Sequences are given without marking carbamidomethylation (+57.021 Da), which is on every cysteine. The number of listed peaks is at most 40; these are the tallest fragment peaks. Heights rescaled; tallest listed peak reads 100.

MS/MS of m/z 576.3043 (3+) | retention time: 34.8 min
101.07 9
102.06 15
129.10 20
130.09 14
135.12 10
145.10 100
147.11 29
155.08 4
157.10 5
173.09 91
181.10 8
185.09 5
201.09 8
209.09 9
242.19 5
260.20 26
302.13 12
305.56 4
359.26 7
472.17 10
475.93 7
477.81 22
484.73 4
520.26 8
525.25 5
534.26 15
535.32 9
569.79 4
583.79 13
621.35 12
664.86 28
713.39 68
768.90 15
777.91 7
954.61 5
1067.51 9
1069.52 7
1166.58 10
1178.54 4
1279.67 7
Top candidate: TAEPSGDDVRGPSVVLK
Assignment confidence: very high, 99%
Alternatives: none close
Theoretical neutral mass: 1725.8897 Da | Error: +0.8 ppm | Bonds covered: 9 of 16 | Protein's organism: Mus musculus | Neutral mass: 1725.891 Da | Termini: one end was not made by the enzyme
Ion assignments: E immonium (102.06); y1-18 (129.10); y1-17 (130.09); a2 (145.10); y1 (147.11); b2-18 (155.08); int PS-28 (157.10); b2 (173.09); int PS (185.09); int AE (201.09); y2-18 (242.19); y2 (260.20); b3 (302.13); y3 (359.26); int PSGDD (472.17); y14^3+ (475.93); y9^2+ (477.81); y10^2+ (535.32); y12^2+ (621.35); y13^2+ (664.86); y14^2+ (713.39); y15-18^2+ (768.90); y15^2+ (777.91); y9 (954.61)

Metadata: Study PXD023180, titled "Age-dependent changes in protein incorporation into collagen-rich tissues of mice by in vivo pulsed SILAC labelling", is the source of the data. In terms of species, the sample is from Mus musculus. Sample details: treatment: pulsed SILAC heavy lysine diet. For digestion, trypsin was used. Fragment ions were generated by HCD.